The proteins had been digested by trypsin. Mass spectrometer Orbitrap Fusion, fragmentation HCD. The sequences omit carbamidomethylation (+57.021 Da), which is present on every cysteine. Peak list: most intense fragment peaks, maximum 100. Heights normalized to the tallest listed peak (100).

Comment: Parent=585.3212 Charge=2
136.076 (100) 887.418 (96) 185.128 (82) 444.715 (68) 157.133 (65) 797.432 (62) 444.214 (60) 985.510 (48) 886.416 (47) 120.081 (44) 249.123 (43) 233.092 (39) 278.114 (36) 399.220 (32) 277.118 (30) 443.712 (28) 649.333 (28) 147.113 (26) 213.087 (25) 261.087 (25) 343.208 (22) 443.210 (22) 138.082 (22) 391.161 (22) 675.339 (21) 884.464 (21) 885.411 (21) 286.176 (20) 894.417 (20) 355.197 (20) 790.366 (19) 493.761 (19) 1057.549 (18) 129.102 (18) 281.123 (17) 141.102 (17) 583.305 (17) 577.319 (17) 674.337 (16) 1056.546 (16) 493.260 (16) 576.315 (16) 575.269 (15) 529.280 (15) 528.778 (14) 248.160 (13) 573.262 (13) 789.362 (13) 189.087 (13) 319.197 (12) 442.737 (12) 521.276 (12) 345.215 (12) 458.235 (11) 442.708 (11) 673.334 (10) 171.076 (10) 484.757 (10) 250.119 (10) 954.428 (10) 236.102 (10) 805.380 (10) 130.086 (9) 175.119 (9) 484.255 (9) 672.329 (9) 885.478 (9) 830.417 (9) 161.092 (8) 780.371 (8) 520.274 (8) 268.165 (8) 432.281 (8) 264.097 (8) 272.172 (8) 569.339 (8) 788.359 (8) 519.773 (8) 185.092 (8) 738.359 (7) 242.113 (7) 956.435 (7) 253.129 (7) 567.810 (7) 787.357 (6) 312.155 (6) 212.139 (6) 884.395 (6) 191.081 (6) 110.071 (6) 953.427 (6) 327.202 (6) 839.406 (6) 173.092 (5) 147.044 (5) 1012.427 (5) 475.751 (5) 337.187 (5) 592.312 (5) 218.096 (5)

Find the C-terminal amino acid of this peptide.
Lysine, i.e. K.

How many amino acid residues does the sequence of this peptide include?
Number of residues: 11.

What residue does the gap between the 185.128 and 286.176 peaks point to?
They sit 101.048 apart, and that matches threonine (T) (residue mass 101.048).

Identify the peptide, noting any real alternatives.
IATSPMHIATK
Estimated probability: 99%

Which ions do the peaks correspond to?
147.113 is y1, 248.160 is y2, 319.197 is y3, 432.281 is y4, 569.339 is y5, 797.432 is y7, 399.220 is y7(2+), 884.464 is y8, 442.737 is y8(2+), 985.510 is y9, 493.260 is y9(2+), 1056.546 is y10, 528.778 is y10(2+), 185.128 is b2, 286.176 is b3, 738.359 is b7, 129.102 is y1-H2O, 130.086 is y1-NH3, 484.255 is y9-H2O(2+), 519.773 is y10-H2O(2+), 268.165 is b3-H2O, 355.197 is b4-H2O, 157.133 is a2, 576.315 is prec-H2O(2+), 110.071 is imm(H), 484.757 is y9-H2O(2+) M+1, 493.761 is y9(2+) M+1, 520.274 is y10-H2O(2+) M+1, 529.280 is y10(2+) M+1, 1057.549 is y10 M+1

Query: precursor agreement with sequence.
The theoretical value, m/z 585.3210, yields a relative error of +0.4 ppm.